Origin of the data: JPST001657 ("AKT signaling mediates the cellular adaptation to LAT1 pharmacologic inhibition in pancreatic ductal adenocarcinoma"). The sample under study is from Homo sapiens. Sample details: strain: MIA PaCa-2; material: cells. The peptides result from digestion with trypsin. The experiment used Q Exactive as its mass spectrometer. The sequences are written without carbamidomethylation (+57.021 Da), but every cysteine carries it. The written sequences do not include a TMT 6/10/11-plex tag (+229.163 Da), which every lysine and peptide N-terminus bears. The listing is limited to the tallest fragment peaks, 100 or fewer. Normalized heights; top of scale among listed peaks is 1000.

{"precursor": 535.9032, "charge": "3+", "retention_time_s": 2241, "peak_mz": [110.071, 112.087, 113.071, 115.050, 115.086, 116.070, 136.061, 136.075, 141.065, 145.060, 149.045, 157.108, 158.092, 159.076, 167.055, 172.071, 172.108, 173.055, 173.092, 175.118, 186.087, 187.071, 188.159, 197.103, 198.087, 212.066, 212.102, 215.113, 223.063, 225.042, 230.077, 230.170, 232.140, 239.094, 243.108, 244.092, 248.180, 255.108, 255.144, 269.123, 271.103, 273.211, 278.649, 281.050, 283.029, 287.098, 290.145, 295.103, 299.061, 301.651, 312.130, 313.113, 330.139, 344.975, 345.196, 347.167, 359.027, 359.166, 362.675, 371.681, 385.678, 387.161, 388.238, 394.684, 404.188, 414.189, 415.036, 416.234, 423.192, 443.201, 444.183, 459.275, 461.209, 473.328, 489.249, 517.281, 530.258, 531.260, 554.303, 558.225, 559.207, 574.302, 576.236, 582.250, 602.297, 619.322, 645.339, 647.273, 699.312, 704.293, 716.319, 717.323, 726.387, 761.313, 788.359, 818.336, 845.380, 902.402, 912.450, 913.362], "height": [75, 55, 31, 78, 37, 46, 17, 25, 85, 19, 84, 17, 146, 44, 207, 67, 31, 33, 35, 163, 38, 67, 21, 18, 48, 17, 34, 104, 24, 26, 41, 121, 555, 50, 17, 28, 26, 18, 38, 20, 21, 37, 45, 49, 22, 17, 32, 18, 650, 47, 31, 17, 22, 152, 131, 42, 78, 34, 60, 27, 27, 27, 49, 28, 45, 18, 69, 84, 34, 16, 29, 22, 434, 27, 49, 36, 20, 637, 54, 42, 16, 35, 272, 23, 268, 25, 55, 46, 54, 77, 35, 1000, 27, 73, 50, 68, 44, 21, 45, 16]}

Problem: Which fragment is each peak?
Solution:
| m/z | ion |
|---|---|
| 175.118 | y1 |
| 232.140 | y2 |
| 347.167 | y3 |
| 404.188 | y4 |
| 461.209 | y5 |
| 576.236 | y6 |
| 647.273 | y7 |
| 704.293 | y8 |
| 761.313 | y9 |
| 818.336 | y10 |
| 345.196 | b1 |
| 416.234 | b2 |
| 531.260 | b3 |
| 602.297 | b4 |
| 717.323 | b5 |
| 788.359 | b6 |
| 845.380 | b7 |
| 902.402 | b8 |
| 157.108 | y1-H2O |
| 158.092 | y1-NH3 |
| 215.113 | y2-NH3 |
| 330.139 | y3-NH3 |
| 387.161 | y4-NH3 |
| 443.201 | y5-H2O |
| 444.183 | y5-NH3 |
| 558.225 | y6-H2O |
| 559.207 | y6-NH3 |
| 699.312 | b5-H2O |
| 388.238 | a2 |
| 574.302 | a4 |
| 115.050 | int GG |
| 145.060 | int DG-CO |
| 159.076 | int AD-CO |
| 172.071 | int GGG |
| 173.055 | int DG |
| 186.087 | int AGG |
| 187.071 | int AD |
| 230.077 | int DGG |
| 243.108 | int AGGG |
| 244.092 | int DAG |
| 287.098 | int GGDG |
| 112.087 | immonium R-NH3 |
| 230.170 | intact tag |

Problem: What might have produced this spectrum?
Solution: DADADAGGGADGGDGR (prob. 99%)

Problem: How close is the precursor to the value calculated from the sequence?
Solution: By calculation the m/z is 535.9028, which means an error of +0.8 ppm.

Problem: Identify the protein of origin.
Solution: EKC/KEOPS complex subunit LAGE3 (LAGE3, Q14657), residues 3 to 18.

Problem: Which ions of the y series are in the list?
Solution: y1, y2, y3, y4, y5, y6, y7, y8, y9 and y10.

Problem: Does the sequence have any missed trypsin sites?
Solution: The peptide contains none.